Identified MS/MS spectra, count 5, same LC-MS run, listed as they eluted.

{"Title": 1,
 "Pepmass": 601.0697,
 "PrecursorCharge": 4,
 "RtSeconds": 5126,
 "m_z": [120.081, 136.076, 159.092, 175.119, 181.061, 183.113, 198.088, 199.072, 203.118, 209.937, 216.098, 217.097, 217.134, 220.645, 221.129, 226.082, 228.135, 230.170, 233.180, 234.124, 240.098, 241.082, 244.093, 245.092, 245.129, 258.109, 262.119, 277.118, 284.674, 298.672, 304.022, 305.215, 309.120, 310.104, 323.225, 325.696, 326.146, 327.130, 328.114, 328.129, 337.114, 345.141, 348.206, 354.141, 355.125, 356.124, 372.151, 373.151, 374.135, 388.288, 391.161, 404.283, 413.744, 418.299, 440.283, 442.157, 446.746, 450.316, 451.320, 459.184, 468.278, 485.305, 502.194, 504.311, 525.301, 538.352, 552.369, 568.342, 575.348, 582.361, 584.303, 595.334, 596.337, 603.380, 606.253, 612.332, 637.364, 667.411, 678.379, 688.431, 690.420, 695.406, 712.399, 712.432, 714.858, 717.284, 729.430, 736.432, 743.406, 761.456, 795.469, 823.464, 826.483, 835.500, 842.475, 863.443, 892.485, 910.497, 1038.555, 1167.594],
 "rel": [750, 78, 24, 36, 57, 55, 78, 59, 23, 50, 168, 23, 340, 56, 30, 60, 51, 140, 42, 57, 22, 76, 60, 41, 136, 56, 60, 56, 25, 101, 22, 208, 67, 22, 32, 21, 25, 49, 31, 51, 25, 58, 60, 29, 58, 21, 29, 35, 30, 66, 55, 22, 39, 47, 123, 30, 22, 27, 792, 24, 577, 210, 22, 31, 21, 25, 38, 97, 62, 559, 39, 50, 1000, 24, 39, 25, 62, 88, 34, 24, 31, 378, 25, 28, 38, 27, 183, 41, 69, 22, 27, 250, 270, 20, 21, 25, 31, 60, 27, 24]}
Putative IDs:
1. [TMTpro]-YQVQSQENFEP[Oxidation]FMK[TMTpro] isolated at M+2 [0.90]
Modified residues: a TMTpro tag on the N-terminus, oxidation on P11 and a TMTpro tag on K14; Intensity explained: 66%; Species: Rattus norvegicus; Order not shown by the fragments: N8-E10
Assignments: 120.081 immonium F, 136.076 immonium Y, 198.088 internal QS-H2O, 216.098 internal QS, 226.082 internal EN-H2O, 228.135 internal QV, 234.124 internal NF-CO, 240.098 internal QE-H2O, 244.093 internal EN, 258.109 internal QE, 262.119 internal NF, 277.118 internal FE, 305.215 intact tag, 327.130 internal SQE-H2O, 345.141 internal SQE, 354.141 internal QEN-H2O, 372.151 internal QEN, 373.151 internal ENF-H2O, 391.161 internal ENF, 440.283 a1, 451.320 y1, 459.184 internal SQEN, 468.278 b1, 568.342 a2, 582.361 y2, 596.337 b2, 667.411 a3, 678.379 b3-NH3, 695.406 b3, 712.399 y3-NH3, 729.430 y3, 795.469 a4, 823.464 b4, 842.475 y4, 892.485 b5-H2O, 910.497 b5, 1038.555 b6, 1167.594 b7

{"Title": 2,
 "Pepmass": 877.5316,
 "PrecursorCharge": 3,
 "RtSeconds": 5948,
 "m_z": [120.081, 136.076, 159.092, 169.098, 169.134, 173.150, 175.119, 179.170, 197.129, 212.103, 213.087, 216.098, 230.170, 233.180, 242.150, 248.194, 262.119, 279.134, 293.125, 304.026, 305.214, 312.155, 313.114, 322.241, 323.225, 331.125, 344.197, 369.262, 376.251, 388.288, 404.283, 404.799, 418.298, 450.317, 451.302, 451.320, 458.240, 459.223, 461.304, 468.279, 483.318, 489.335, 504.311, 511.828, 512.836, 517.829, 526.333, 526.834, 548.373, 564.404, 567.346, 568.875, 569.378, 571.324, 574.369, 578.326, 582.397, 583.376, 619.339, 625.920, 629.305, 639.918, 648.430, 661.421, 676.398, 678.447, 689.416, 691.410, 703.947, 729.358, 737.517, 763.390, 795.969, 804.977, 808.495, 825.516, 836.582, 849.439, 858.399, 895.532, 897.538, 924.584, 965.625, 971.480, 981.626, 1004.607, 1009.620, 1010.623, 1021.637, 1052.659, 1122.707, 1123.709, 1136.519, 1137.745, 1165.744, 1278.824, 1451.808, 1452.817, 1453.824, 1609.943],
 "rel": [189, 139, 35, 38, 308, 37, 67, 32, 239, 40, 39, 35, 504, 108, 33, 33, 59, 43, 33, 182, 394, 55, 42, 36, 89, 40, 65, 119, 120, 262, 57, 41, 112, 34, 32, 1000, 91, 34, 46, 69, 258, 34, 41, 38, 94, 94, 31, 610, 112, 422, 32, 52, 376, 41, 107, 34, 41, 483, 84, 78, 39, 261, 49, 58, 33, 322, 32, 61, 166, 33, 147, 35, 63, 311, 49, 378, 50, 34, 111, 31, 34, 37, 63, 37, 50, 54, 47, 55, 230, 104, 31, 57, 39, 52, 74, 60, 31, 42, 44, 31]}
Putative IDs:
1. [TMTpro]-K[TMTpro]VESIIQSDPVFNLK[TMTpro] isolated at M+1 [0.99]
Modified residues: a TMTpro tag on the N-terminus, a TMTpro tag on K1 and a TMTpro tag on K15; Intensity explained: 63%; Species: Rattus norvegicus; Order not shown by the fragments: S8-D9
Assignments: 120.081 immonium F, 169.134 internal PV-CO, 197.129 internal PV, 213.087 internal DP, 216.098 internal QS, 242.150 internal IQ, 262.119 internal FN, 305.214 intact tag, 312.155 internal DPV, 313.114 internal QSD-H2O, 331.125 internal QSD, 344.197 internal PVF, 369.262 b1(2+), 451.320 y1, 458.240 internal PVFN, 459.223 internal DPVF, 483.318 b3(2+), 517.829 b4-H2O(2+), 526.834 b4(2+), 564.404 y2, 571.324 internal PVFNL, 574.369 b5-H2O(2+), 583.376 b5(2+), 639.918 b6(2+), 661.421 y3-NH3, 678.447 y3, 703.947 b7(2+), 737.517 b1, 795.969 b9-H2O(2+), 804.977 b9(2+), 808.495 y4-NH3, 825.516 y4, 836.582 b2, 924.584 y5, 965.625 b3, 1004.607 y6-NH3, 1021.637 y6, 1052.659 b4, 1137.745 a5, 1165.744 b5, 1278.824 b6

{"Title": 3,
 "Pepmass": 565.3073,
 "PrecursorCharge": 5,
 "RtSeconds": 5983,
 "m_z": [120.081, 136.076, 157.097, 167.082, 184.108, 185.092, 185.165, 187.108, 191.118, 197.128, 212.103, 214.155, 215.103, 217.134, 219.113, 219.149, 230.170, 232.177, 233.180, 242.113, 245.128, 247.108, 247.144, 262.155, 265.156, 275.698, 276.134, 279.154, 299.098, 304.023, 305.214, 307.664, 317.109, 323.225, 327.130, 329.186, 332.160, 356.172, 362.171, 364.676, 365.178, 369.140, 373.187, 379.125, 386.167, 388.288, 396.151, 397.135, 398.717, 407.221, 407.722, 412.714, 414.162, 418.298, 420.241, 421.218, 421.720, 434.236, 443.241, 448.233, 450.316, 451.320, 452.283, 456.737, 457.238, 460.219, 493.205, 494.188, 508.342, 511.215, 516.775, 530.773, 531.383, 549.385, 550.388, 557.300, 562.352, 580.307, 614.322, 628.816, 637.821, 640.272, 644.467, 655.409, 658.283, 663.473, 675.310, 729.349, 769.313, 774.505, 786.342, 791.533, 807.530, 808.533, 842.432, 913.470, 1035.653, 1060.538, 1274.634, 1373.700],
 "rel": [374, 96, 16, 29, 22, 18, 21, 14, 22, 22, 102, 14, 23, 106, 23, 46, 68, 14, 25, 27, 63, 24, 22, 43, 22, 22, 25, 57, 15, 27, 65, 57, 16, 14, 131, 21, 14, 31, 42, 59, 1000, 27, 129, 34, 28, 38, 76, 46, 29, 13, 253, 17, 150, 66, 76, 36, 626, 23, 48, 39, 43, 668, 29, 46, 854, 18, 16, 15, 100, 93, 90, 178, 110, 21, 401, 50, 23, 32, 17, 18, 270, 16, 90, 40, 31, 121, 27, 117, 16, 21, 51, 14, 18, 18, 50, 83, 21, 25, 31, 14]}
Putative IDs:
1. [TMTpro]-DHGDLAFVDVPNDSPFQIVK[TMTpro] isolated at M+1 [0.99]
Modified residues: a TMTpro tag on the N-terminus and a TMTpro tag on K20; Intensity explained: 77%; Species: Rattus norvegicus; Order not shown by the fragments: P11-S14, P15-F16
Assignments: 120.081 immonium F, 157.097 internal SP-CO, 167.082 internal SP-H2O, 184.108 internal PN-CO, 185.092 internal SP, 187.108 internal VD-CO, 191.118 internal AF-CO, 197.128 internal VP, 212.103 internal PN, 215.103 internal VD, 217.134 internal PF-CO, 219.113 internal AF, 219.149 internal FV-CO, 245.128 internal PF, 247.144 internal FV, 275.698 y2(2+), 276.134 internal FQ, 279.154 b2(2+), 299.098 internal NDS-H2O, 305.214 intact tag, 307.664 b3(2+), 317.109 internal NDS, 327.130 internal PND, 332.160 internal SPF, 356.172 b4-H2O(2+), 362.171 internal FVD, 365.178 b4(2+), 373.187 internal PFQ, 412.714 b5-H2O(2+), 414.162 internal PNDS, 420.241 b1, 421.720 b5(2+), 448.233 b6-H2O(2+), 451.320 y1, 457.238 b6(2+), 460.219 internal SPFQ, 511.215 internal PNDSP, 530.773 b7(2+), 550.388 y2, 557.300 b2, 580.307 b8(2+), 614.322 b3, 628.816 b9-H2O(2+), 637.821 b9(2+), 658.283 internal PNDSPF, 663.473 y3, 729.349 b4, 774.505 y4-NH3, 791.533 y4, 842.432 b5, 913.470 b6, 1035.653 y6, 1060.538 b7, 1274.634 b9, 1373.700 b10

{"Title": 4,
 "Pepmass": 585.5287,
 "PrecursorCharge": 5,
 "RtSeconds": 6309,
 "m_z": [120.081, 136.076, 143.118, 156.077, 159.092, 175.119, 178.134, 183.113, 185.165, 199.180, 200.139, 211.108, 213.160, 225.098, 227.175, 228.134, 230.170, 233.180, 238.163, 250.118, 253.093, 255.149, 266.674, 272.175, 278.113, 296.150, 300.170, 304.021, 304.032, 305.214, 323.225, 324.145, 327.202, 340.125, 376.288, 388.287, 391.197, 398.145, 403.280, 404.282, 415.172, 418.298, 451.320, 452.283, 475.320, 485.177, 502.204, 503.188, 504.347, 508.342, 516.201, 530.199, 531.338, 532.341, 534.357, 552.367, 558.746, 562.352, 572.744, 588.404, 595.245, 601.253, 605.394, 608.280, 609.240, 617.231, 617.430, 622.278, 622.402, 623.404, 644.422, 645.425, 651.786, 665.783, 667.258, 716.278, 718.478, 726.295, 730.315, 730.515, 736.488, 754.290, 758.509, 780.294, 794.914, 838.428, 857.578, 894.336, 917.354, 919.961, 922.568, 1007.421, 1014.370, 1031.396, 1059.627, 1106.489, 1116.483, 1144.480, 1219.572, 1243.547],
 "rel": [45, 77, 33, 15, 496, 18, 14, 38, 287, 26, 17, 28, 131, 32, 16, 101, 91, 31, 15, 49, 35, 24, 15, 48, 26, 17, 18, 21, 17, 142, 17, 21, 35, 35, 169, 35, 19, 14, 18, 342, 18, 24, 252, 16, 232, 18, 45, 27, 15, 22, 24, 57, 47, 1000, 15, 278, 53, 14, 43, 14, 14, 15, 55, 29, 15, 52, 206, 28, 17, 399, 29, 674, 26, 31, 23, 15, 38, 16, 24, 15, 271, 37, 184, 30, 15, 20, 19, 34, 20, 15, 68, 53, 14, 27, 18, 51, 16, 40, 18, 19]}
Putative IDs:
1. [TMTpro]-VAGLLVLNYSHDYNHWLATK[TMTpro] isolated at M+1 [0.98]
Modified residues: a TMTpro tag on the N-terminus and a TMTpro tag on K20; Intensity explained: 81%; Species: Rattus norvegicus; Order not shown by the fragments: L7-N8, H11-N14
Assignments: 136.076 immonium Y, 159.092 immonium W, 185.165 internal LV-CO, 199.180 internal LL-CO, 200.139 internal LN-CO, 213.160 internal LV, 225.098 internal SH, 227.175 internal LL, 228.134 internal LN, 250.118 internal NY-CO, 253.093 internal HD, 272.175 internal WL-CO, 278.113 internal NY, 296.150 internal HW-CO, 300.170 internal WL, 305.214 intact tag, 324.145 internal HW, 327.202 internal VLN, 340.125 internal SHD, 376.288 a1, 391.197 internal LNY, 404.282 b1, 415.172 internal YNH, 451.320 y1, 475.320 b2, 502.204 internal NYSH, 503.188 internal YSHD, 504.347 a3, 530.199 internal HDYN, 532.341 b3, 534.357 y2-H2O, 552.367 y2, 601.253 internal YNHW, 605.394 y3-H2O, 617.430 a4, 623.404 y3, 645.425 b4, 718.478 y4-H2O, 730.515 a5, 736.488 y4, 758.509 b5, 794.914 y10(2+), 838.428 y11(2+), 857.578 b6, 919.961 y12(2+), 922.568 y5, 1059.627 y6

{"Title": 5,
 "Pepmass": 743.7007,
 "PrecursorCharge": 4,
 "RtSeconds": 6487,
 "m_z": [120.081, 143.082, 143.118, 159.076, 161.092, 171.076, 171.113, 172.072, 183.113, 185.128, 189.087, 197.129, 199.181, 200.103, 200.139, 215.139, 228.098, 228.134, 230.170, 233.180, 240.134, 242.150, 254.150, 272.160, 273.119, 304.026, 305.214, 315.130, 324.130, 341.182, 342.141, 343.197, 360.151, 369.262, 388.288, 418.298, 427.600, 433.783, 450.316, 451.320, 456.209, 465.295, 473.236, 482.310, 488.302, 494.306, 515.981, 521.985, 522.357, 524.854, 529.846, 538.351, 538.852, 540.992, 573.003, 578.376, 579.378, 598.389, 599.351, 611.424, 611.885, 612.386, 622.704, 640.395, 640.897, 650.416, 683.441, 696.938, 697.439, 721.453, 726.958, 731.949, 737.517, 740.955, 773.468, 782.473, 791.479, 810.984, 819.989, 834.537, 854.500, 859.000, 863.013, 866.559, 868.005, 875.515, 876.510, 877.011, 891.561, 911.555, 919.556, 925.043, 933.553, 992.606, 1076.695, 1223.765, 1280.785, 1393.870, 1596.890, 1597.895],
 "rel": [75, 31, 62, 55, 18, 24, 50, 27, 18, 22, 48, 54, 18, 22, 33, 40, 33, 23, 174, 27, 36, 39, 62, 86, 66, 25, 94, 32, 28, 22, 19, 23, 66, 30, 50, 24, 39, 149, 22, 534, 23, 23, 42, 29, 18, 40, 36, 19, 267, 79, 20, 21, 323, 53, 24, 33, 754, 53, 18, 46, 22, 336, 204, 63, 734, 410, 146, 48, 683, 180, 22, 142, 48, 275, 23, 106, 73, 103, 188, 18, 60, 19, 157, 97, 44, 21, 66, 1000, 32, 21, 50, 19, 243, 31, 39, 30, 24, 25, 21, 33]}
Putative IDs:
1. [TMTpro]-K[TMTpro]EPLFGISTGNIITGLAAGAK[TMTpro] isolated at M+1 [0.99]
Modified residues: a TMTpro tag on the N-terminus, a TMTpro tag on K1 and a TMTpro tag on K21; Intensity explained: 79%; Species: Rattus norvegicus; Order not shown by the fragments: none
Assignments: 120.081 immonium F, 143.082 internal AA, 143.118 internal GI-CO, 159.076 internal TG, 161.092 internal ST-CO, 171.076 internal ST-H2O, 171.113 internal GI, 172.072 internal GN, 185.128 internal LA, 189.087 internal ST, 197.129 internal IT-H2O, 200.103 internal AAG, 200.139 internal NI-CO, 215.139 internal IT, 228.134 internal NI, 242.150 internal GLA, 254.150 internal ITG-H2O, 272.160 internal ITG, 273.119 internal TGN, 305.214 intact tag, 343.197 internal TGLA, 360.151 internal STGN, 369.262 b1(2+), 433.783 b2(2+), 451.320 y1, 482.310 b3(2+), 522.357 y2, 529.846 b4-H2O(2+), 538.852 b4(2+), 579.378 y3, 612.386 b5(2+), 640.897 b6(2+), 650.416 y4, 697.439 b7(2+), 721.453 y5, 731.949 b8-H2O(2+), 737.517 b1, 740.955 b8(2+), 782.473 b9-H2O(2+), 791.479 b9(2+), 810.984 b10-H2O(2+), 819.989 b10(2+), 834.537 y6, 866.559 b2, 868.005 b11-H2O(2+), 877.011 b11(2+), 891.561 y7, 925.043 b12-NH3(2+), 933.553 b12(2+), 992.606 y8, 1076.695 b4, 1223.765 b5, 1280.785 b6, 1393.870 b7

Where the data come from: The specimen is from Rattus norvegicus. Male Wistar rats were fed the direct thyroid toxicant propylthiouracil or the indirect toxicant phenytoin at two doses for 2 or 4 weeks, or 4 weeks plus 2 weeks recovery, with vehicle-diet controls, to study thyroid toxicity by multi-omics. Liver and thyroid proteomes were measured in TMTpro 16-plex mixes, each combining treatment groups, controls and a pooled reference. The runs here are the two fractions of one liver TMT mix. Tissue lysed in RIPA buffer with inhibitors; SP3 digestion with trypsin; TMTpro 16-plex labelling; two fractions; nano-LC (UltiMate 3000, NanoMate ESI) on Q Exactive HF, top-15 data-dependent acquisition. Conditions of this sample: strain: Wistar (RjHan:WI), male; material: liver; fraction: 1. The proteins underwent trypsin digestion. MS instrument: Q Exactive HF | fragmentation: HCD.